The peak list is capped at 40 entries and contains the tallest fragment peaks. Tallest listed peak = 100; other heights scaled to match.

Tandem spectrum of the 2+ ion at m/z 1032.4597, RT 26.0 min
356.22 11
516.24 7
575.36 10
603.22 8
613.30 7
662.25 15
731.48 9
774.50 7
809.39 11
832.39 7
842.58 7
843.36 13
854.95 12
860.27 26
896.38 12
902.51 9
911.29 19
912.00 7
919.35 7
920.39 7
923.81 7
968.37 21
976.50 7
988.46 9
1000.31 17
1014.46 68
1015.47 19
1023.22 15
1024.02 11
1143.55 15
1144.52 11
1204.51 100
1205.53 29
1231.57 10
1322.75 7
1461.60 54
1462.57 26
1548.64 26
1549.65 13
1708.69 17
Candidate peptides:
  NQIC(+57.02)SPC(+57.02)PPNSFSSAGGQR: very high
Mods: carbamidomethylation on C4 and carbamidomethylation on C7 | Chemical formula: C83H130N28O30S2 | Calculated monoisotopic mass: 2062.8949 Da | Matched intensity: 65% | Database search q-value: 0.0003
Ions assigned:
| m/z | ion |
|---|---|
| 356.22 | b3 |
| 516.24 | b4 |
| 575.36 | y6 |
| 603.22 | b5 |
| 662.25 | y7 |
| 731.48 | y14 2+ |
| 809.39 | y8 |
| 832.39 | a7 |
| 843.36 | b7-NH3 |
| 854.95 | y16 2+ |
| 860.27 | b7 |
| 896.38 | y9 |
| 902.51 | y17-H2O 2+ |
| 911.29 | y17 2+ |
| 1023.22 | precursor-H2O 2+ |
| 1204.51 | y12 |
| 1205.53 | y12 isotope |
| 1461.60 | y14 |
| 1462.57 | y14 isotope |
| 1548.64 | y15 |
| 1549.65 | y15 isotope |
| 1708.69 | y16 |

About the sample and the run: Conditions of this sample: run type: standard; material: synthetic tryptic peptide pool. Acquisition: CID on Orbitrap Fusion ETD. Fragment masses are of low resolution, good to about 0.5 m/z. The sample consists of synthetic peptides.